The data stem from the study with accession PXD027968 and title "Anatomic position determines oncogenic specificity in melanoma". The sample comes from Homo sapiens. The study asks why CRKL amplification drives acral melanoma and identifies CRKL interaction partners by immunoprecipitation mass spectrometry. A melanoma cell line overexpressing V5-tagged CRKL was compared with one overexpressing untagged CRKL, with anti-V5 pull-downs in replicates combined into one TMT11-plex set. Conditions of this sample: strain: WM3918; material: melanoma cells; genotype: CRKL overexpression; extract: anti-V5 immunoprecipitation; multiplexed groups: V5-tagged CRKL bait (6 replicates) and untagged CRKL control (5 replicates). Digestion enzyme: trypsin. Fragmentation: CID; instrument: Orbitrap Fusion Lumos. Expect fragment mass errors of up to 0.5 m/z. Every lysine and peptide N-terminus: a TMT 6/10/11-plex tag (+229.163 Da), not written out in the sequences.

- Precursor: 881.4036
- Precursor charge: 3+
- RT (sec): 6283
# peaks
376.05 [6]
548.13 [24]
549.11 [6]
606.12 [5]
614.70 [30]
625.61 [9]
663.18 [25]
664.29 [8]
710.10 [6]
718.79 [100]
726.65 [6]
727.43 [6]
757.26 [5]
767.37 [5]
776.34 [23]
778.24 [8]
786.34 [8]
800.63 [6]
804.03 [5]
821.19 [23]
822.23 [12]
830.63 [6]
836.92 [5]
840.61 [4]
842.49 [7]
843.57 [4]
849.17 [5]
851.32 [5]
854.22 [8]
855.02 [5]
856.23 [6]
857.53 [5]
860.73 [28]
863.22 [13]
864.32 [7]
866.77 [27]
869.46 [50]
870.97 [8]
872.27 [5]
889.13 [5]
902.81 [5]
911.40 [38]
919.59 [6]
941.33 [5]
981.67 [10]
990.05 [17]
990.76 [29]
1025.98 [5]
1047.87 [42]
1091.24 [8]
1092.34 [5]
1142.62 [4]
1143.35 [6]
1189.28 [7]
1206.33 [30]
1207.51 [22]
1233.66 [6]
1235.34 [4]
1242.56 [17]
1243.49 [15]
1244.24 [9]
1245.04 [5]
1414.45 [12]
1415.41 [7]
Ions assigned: none
What it could be: unidentified
Observed mass: 2641.189 Da